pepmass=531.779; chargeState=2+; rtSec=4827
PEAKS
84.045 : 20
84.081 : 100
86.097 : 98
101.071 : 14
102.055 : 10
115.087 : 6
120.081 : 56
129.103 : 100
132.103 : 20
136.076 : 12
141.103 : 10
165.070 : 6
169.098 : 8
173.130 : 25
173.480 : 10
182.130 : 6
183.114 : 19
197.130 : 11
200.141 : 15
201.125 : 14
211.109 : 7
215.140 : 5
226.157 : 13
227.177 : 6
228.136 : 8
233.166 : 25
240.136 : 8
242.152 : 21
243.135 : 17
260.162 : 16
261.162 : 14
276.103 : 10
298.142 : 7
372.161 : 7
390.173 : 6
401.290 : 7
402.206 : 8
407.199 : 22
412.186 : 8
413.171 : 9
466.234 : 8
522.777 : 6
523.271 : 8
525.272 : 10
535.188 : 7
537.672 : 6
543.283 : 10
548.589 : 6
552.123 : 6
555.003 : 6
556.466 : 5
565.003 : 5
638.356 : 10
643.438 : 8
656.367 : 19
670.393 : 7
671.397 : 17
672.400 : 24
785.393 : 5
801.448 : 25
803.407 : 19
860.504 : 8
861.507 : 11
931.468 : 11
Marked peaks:
132.10  y1
260.16  y2
407.20  y3
228.14  b2
543.28  b5
656.37  b6
803.41  b7
931.47  b8
242.15  y2-H2O
243.14  y2-NH3
390.17  y3-NH3
211.11  b2-NH3
412.19  b4-H2O
413.17  b4-NH3
525.27  b5-H2O
638.36  b6-H2O
785.39  b7-H2O
101.07  a1
200.14  a2
522.78  precursor-H2O^2
523.27  precursor-NH3^2
84.05  Imm-Q-NH3
86.10  Imm-L/I
Candidates:
#1 QVDSLIM[+15.9949]QI (0.99)
Mods: oxidation on M7 | Chemical formula: C45H79N11O16S | Matched intensity: 37% | Bond coverage: 5 of 8 | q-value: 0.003 | Species: Homo sapiens | Precursor neutral mass: 1061.543 Da

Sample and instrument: This sample is of Homo sapiens origin. Experimental condition: run type: fraction series; strain: SK-N-MC expressing HLA-A*02:01; material: cells; health: Ewing sarcoma; treatment: interferon gamma; dose: 100 IU/mL; time: 24 h; extract: HLA class I peptides (bb7.2 immunoprecipitation); fraction: 8. No protease digestion was performed before the peptides were measured. The mass spectrometer used was Orbitrap Fusion, with HCD as the fragmentation method.